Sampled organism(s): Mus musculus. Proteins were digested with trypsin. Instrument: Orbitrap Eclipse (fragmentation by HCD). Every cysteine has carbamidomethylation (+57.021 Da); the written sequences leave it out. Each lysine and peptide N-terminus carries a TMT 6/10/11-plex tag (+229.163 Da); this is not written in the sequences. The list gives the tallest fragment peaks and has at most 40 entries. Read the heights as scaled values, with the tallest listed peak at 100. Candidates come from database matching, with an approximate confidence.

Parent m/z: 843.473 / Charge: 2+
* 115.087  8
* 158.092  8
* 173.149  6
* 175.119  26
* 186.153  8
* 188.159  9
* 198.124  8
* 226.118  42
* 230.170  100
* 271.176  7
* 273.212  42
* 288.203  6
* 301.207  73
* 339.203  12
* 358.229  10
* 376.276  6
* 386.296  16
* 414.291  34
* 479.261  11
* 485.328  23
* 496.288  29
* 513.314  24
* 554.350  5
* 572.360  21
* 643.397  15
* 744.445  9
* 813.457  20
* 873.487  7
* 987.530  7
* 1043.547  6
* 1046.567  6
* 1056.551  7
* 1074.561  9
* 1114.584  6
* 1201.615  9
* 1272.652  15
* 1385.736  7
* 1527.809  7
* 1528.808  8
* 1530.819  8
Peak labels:
175.119  y1 +R
288.203  y2 +I
513.314  y4 +PQ
813.457  y8
1043.547  y10 +TE
1114.584  y11 +A
1201.615  y12 +S
1272.652  y13 +A
1385.736  y14 +I
301.207  b1 +A
414.291  b2 +I
485.328  b3 +A
572.360  b4 +S
643.397  b5 +A
744.445  b6 +T
873.487  b7 +E
987.530  b9 +GG
1074.561  b10 +S
158.092  y1-17
271.176  y2-17
496.288  y4-17
554.350  b4-18
1056.551  b10-18
273.212  a1
386.296  a2
1046.567  a10
198.124  internal PQ-28
226.118  internal PQ
339.203  internal PQI
230.170  tag ion
Leading candidate: AIASATEGGSVPQIR - almost certain
Modified residues: only the fixed ones; Chemical formula: C69[13C]4H125N20[15N]O24; Calculated monoisotopic mass: 1684.9311 Da; Intensity explained: 88%; Backbone bonds with an ion: 12 of 14; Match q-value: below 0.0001; Protein's organism: Mus musculus; Measured neutral mass: 1684.931 Da; Order not shown by the fragments: P12-Q13